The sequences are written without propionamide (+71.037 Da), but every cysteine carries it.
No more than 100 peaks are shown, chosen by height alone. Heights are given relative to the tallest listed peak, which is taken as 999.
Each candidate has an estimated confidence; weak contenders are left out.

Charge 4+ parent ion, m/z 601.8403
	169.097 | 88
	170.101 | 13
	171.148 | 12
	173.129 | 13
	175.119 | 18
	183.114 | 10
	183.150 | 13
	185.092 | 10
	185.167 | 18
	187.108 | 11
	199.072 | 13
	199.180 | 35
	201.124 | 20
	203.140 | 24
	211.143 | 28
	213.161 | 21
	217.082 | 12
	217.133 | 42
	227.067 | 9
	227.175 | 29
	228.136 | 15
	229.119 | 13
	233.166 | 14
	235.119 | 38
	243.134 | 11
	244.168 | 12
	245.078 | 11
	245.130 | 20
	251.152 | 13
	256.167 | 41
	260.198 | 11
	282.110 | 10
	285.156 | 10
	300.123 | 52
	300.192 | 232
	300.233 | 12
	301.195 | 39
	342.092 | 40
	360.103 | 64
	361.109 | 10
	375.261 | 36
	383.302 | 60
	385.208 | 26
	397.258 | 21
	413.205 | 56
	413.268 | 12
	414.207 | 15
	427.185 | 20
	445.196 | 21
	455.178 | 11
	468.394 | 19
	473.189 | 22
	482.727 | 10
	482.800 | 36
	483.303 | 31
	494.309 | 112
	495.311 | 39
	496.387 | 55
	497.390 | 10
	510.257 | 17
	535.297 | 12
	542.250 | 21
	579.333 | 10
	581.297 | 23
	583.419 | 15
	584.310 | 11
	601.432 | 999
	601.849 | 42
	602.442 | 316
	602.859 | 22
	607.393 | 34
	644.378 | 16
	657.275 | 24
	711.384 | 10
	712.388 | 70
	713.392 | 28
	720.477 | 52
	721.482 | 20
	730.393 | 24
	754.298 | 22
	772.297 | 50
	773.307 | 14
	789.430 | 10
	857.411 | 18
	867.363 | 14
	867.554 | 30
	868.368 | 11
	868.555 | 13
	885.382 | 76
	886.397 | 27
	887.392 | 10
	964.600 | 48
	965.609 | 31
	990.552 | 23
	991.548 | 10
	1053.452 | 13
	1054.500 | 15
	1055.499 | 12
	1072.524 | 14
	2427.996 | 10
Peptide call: AALLNAVLHSAYSEPFLLPHLK
Estimated confidence: high, 90%
Other possibilities: none
PTMs: none
Elemental formula: C114H178N28O29
Explained intensity: 13%
Backbone bonds with an ion: 8 of 21
Taxon: Mus musculus
Order taken from the database: A1-L3, L4-E14, L21-K22
Labelled peaks: b(3) 256.167, y(2) 260.198, y(3) 397.258, y(8)++ 482.800, y(8)++ isotope 483.303, y(4) 494.309, y(4) isotope 495.311, y(5) 607.393, y(6) 720.477, y(6) isotope 721.482, y(7) 867.554, y(7) isotope 868.555, y(8) 964.600, y(8) isotope 965.609

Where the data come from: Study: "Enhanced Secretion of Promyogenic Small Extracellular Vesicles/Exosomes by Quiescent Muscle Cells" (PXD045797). Species of origin: Mus musculus. Protein digestion was performed with trypsin. Recorded with HCD fragmentation (instrument: Orbitrap Exploris 240).